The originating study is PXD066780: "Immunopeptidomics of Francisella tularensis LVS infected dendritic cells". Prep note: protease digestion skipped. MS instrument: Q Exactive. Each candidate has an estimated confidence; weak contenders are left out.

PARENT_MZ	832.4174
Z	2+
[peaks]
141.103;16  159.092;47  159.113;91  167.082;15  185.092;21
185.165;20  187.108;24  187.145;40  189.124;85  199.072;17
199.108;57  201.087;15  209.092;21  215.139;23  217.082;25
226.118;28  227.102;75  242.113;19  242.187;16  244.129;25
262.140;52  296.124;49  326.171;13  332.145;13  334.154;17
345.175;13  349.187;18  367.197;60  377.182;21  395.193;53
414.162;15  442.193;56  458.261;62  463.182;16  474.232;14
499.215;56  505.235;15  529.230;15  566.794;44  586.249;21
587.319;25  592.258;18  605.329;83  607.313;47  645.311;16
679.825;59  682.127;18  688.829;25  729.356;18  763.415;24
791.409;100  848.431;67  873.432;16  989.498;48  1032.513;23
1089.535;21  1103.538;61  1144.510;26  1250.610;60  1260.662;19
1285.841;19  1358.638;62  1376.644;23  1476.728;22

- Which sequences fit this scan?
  {"ITDKFWGPSGAESVIG": 0.99}

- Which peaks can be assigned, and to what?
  {"189.124": "y2", "873.432": "y10", "215.139": "b2", "458.261": "b4", "605.329": "b5", "791.409": "b6", "848.431": "b7", "1032.513": "b9", "1089.535": "b10", "645.311": "b12++", "1376.644": "b13", "688.829": "b13++", "587.319": "b5-H2O", "1358.638": "b13-H2O", "679.825": "b13-H2O++", "729.356": "b14-H2O++", "187.145": "a2", "763.415": "a6", "242.113": "int(GPS)", "345.175": "int(TDK)", "442.193": "int(PSGAE)", "159.092": "Imm-W"}